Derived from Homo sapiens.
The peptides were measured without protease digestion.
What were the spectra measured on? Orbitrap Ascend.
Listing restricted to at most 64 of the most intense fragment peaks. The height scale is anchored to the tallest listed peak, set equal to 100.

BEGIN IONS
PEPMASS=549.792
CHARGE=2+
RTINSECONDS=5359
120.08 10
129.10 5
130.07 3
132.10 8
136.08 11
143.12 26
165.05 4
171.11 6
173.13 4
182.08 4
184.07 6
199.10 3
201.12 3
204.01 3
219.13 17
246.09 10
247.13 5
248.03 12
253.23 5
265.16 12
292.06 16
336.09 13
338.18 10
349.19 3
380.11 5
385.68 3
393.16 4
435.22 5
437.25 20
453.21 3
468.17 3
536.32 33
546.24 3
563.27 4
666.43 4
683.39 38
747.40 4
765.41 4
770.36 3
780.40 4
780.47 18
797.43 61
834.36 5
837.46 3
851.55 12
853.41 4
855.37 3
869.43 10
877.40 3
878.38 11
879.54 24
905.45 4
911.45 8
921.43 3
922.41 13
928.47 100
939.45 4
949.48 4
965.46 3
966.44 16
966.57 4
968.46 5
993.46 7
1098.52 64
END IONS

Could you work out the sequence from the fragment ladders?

Since the precursor at m/z 549.792 has charge 2+, its neutral mass is 1097.569 Da.

y series, read from the C-terminus, beginning at water plus a proton (19.018):
y1 182.08: +163.06 = Y
y2 338.18: +156.10 = R
y3 437.25: +99.07 = V
y4 536.32: +99.07 = V
y5 683.39: +147.07 = F
y6 797.43: +114.04 = N
y7 928.47: +131.04 = M
From the last y ion to the intact peptide (MH+): 170.11 = perhaps A + V, or G + L/I (order unknown)

b ions, from the N-terminus, starting at a proton (1.007):
b2 171.11: +170.10 = perhaps A + V, or G + L/I (order unknown)
b? 563.27: +392.16 = an unresolved gap

That gives <170.10>MNFVVRY; these steps do not settle the rest.

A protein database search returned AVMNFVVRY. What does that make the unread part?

Gap 170.10 -> AV (170.106)
The peptide's calculated mass is 1097.569 Da.

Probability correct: 0.99
Peak annotations:
- y7, 928.47
- y6, 797.43
- y5, 683.39
- y4, 536.32
- a2, 143.12
- y3, 437.25
- imm(Y), 136.08
- imm(F), 120.08
- int. MN, 246.09
- y2, 338.18
- y7-17, 911.45
- b2, 171.11
- y1, 182.08
- b5, 563.27
- int. MNF, 393.16
- b5-17, 546.24